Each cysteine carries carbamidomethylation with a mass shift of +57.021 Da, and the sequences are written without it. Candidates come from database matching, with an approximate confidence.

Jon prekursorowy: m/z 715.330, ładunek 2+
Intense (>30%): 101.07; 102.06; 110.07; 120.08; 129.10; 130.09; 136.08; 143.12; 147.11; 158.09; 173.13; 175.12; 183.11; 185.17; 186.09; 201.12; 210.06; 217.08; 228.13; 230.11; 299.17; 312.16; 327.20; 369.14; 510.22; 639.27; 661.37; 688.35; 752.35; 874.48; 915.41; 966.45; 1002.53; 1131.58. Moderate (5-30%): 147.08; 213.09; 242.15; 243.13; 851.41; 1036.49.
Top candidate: LSEANYLEM[+15.9949]ESK
P(correct): 0.99
Other possibilities: none in contention
Modified residues: oxidation on M9
Molecular formula: C60H96N14O24S
Bond coverage: 6 of 11
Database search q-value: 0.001
Protein's organism: Caenorhabditis elegans
Termini: one end was not made by the enzyme
Stretches of unproven order: L1-S2, E3-N5, M9-S11
Ions assigned: 102.06 imm. E, 129.10 y_1-H2O, 130.09 y_1-NH3, 136.08 imm. Y, 147.11 y_1, 173.13 a_2, 183.11 b_2-H2O, 201.12 b_2, 312.16 b_3-H2O, 510.22 y_4, 639.27 y_5, 688.35 y_6-CH4SO, 752.35 y_6, 915.41 y_7

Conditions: Species in the dataset: Caenorhabditis elegans and Homo sapiens. The proteins underwent trypsin digestion. Fragmentation: HCD; instrument: Q Exactive HF.